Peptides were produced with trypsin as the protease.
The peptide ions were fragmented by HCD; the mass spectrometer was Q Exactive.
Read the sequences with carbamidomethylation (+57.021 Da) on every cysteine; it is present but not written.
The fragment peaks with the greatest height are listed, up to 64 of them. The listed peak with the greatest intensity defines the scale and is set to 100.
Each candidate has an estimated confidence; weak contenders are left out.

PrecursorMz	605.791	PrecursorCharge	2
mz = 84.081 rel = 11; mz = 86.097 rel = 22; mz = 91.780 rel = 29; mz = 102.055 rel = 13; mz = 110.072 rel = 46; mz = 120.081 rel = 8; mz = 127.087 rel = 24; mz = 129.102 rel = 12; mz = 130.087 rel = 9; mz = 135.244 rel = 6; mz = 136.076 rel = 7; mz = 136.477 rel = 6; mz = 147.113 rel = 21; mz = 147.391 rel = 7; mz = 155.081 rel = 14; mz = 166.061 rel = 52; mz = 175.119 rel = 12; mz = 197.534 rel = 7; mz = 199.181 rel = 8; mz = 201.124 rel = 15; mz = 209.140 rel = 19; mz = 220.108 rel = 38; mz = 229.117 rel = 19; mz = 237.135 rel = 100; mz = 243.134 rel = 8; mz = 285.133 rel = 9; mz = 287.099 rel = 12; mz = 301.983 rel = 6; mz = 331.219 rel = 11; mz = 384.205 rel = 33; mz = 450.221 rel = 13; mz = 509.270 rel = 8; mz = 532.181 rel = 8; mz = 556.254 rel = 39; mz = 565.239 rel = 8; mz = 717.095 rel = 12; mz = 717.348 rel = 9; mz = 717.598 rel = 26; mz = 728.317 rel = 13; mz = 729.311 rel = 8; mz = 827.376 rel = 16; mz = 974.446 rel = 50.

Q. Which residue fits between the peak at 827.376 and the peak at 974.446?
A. Gap of 147.070 observed, consistent with residue mass 147.068 for phenylalanine (F).

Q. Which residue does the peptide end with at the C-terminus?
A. Lysine, written K.

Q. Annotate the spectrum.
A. y1 +K 147.113; y4 +SSE 450.221; y5 +D 565.239; y6 +Y 728.317; y7 +V 827.376; y8 +F 974.446; y9++ +H 556.254; b2 +VH 237.135; b3 +F 384.205; y1-H2O 129.102; y1-NH3 130.087; a2 209.140; internal-HF 285.133; imm(K-NH3) 84.081; imm(E) 102.055; imm(H) 110.072; imm(F) 120.081; imm(Y) 136.076

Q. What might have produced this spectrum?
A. VHFVYDSSEK
Reliability: 99%
Could also be: none in contention